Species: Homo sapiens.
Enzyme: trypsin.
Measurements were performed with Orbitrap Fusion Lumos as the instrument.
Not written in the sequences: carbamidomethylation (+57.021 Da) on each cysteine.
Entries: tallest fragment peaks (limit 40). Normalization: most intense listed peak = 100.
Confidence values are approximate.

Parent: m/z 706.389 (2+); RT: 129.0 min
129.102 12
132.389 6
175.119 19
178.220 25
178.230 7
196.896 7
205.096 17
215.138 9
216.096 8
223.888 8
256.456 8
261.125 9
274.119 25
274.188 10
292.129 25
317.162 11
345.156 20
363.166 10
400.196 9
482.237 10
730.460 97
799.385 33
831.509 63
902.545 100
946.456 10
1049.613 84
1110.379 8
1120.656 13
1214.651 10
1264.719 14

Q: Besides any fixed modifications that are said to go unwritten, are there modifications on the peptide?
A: No, there is none to report.

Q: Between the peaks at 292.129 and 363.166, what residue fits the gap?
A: The observed gap, 71.037, agrees with the residue mass of alanine (A), 71.037.

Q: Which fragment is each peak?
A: 175.119 (y(1) +R), 274.188 (y(2) +V), 730.460 (y(6)), 831.509 (y(7) +T), 902.545 (y(8) +A), 1049.613 (y(9) +F), 1120.656 (y(10) +A), 205.096 (b(2) +FG), 292.129 (b(3) +S), 363.166 (b(4) +A), 274.119 (b(3)-H2O), 345.156 (b(4)-H2O)

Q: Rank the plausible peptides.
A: FGSAFATPFLVVR (prob. 99%)

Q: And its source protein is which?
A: Cytochrome c oxidase subunit 7C, mitochondrial (COX7C, P15954), residues 45 to 57.

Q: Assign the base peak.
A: At m/z 902.545: y(8), corresponding to the last 8 residues (ATPFLVVR), charge 1+.